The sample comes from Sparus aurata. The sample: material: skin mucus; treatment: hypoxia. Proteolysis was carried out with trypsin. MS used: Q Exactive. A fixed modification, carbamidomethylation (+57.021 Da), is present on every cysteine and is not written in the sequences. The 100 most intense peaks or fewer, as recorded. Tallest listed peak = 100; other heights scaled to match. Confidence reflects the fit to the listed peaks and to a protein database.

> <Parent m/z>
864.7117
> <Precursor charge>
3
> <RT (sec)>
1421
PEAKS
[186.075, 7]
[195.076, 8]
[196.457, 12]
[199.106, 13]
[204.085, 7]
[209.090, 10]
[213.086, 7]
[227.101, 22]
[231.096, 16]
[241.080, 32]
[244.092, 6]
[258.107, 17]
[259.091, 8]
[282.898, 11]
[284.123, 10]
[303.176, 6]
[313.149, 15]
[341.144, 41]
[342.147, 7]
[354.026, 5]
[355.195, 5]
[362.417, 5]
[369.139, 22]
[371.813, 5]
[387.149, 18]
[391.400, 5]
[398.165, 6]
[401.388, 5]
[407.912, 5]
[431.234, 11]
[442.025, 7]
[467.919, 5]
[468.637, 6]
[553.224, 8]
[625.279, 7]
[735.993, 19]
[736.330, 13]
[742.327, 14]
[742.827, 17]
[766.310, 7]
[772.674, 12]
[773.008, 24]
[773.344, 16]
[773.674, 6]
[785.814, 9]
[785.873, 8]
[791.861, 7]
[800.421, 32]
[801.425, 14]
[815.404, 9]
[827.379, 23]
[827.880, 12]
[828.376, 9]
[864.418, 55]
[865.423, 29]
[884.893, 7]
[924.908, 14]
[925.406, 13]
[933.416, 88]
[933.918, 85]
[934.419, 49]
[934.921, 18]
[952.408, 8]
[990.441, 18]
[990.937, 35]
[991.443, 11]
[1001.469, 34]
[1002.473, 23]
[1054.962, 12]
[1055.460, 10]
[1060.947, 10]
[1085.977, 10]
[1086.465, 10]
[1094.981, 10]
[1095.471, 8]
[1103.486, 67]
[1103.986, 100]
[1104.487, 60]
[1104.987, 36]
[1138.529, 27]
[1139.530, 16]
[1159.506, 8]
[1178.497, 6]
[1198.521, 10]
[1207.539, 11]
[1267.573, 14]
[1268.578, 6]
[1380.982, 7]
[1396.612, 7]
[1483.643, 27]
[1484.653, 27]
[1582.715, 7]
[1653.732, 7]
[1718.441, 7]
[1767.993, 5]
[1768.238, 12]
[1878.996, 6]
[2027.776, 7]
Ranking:
1. EEQPENPDAVSEEHGEQQQQQR [high]
Calculated monoisotopic mass: 2591.1120 Da; Mass error: +0.5 ppm; Matched intensity: 73%; Bonds covered: 16 of 21; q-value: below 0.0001; Neutral mass: 2591.113 Da
Matched peaks: internal PE-CO at 199.11, internal PE-H2O at 209.09, internal PD at 213.09, internal PE at 227.10, a2 at 231.10, b2-H2O at 241.08, internal EN at 244.09, internal EQ at 258.11, b2 at 259.09, internal PDA at 284.12, y2 at 303.18, internal PEN at 341.14, internal PEN iso1 at 342.15, b3-H2O at 369.14, b3 at 387.15, internal NPDA at 398.17, y3 at 431.23, internal PENPD at 553.22, y10-H2O^2+ at 625.28, y19^3+ at 735.99, y19^3+ iso1 at 736.33, y12^2+ at 742.33, y12^2+ iso1 at 742.83, y13^2+ at 791.86, y6 at 815.40, y14^2+ at 827.38, y14^2+ iso1 at 827.88, y14^2+ iso2 at 828.38, y15^2+ at 884.89, y16-NH3^2+ at 924.91, y16-NH3^2+ iso1 at 925.41, y16^2+ at 933.42, y16^2+ iso1 at 933.92, y16^2+ iso2 at 934.42, y16^2+ iso3 at 934.92, y17^2+ at 990.44, y17^2+ iso1 at 990.94, y17^2+ iso2 at 991.44, y8 at 1001.47, y8 iso1 at 1002.47, y18^2+ at 1054.96, y18^2+ iso1 at 1055.46, y19-NH3^2+ at 1094.98, y19^2+ at 1103.49, y19^2+ iso1 at 1103.99, y19^2+ iso2 at 1104.49, y19^2+ iso3 at 1104.99, y9 at 1138.53, y9 iso1 at 1139.53, b11-H2O at 1178.50, y10 at 1267.57, y10 iso1 at 1268.58, y11 at 1396.61, y12 at 1483.64, y12 iso1 at 1484.65, y13 at 1582.72